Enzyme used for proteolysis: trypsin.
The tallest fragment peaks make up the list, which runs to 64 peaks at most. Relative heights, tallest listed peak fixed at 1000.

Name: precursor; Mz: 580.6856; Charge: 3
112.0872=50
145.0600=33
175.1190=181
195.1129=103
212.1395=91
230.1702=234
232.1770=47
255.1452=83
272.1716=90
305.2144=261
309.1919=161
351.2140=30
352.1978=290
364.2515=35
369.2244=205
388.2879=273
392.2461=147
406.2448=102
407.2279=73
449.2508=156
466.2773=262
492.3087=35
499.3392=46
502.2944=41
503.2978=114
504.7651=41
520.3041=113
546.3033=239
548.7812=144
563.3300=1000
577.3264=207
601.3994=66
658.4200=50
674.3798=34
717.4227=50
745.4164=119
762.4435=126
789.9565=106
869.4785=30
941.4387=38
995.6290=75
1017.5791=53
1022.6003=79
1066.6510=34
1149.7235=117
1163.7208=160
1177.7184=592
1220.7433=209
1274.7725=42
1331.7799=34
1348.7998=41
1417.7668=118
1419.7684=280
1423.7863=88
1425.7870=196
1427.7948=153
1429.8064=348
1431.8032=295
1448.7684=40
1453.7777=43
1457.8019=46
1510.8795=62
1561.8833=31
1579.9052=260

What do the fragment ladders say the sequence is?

The precursor ion at m/z 580.6856 carries charge 3+, so its neutral mass is 1739.035 Da.

y series, read from the C-terminus, beginning at water plus a proton (19.018):
y1 175.1190: +156.1012 = R
y2 272.1716: +97.0526 = P
y3 369.2244: +97.0528 = P
y4 466.2773: +97.0529 = P
y5 563.3300: +97.0527 = P
y6 995.6290: +432.2990 = K(+304.21)
y8 1163.7208: +168.0918 = maybe A + P; order not shown
y9 1220.7433: +57.0225 = G
y10 1348.7998: +128.0565 = Q
Final y -> MH+: 391.24 = S with the terminal +304.21

The b ladder begins at 1.007 (a proton) and is read from the N-terminus:
b1 392.2461: +391.2388 = S with the terminal +304.21
b2 520.3041: +128.0580 = Q
b3 577.3264: +57.0223 = G
b4 674.3798: +97.0534 = P
b5 745.4164: +71.0366 = A
b6 1177.7184: +432.3020 = K(+304.21)
b7 1274.7725: +97.0541 = P

For the matched peptide, (+304.21)-SQGPAK(+304.21)PPPPR, the calculated mass is 1739.034 Da.

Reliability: 0.99
Assigned peaks: 112.09 (Imm-R-NH3), 175.12 (y(1)), 195.11 (internal PP), 255.15 (y(2)-NH3), 272.17 (y(2)), 305.21 (whole tag), 351.21 (y(3)-H2O), 352.20 (y(3)-NH3), 364.25 (a(1)), 369.22 (y(3)), 392.25 (b(1)), 449.25 (y(4)-NH3), 466.28 (y(4)), 492.31 (a(2)), 502.29 (b(2)-H2O), 520.30 (b(2)), 546.30 (y(5)-NH3), 563.33 (y(5)), 577.33 (b(3)), 601.40 (internal PAK(+304.21)), 658.42 (internal GPAK(+304.21)), 674.38 (b(4)), 717.42 (a(5)), 745.42 (b(5)), 995.63 (y(6)), 1149.72 (a(6)), 1163.72 (y(8)), 1177.72 (b(6)), 1220.74 (y(9)), 1274.77 (b(7)), 1331.78 (y(10)-NH3), 1348.80 (y(10))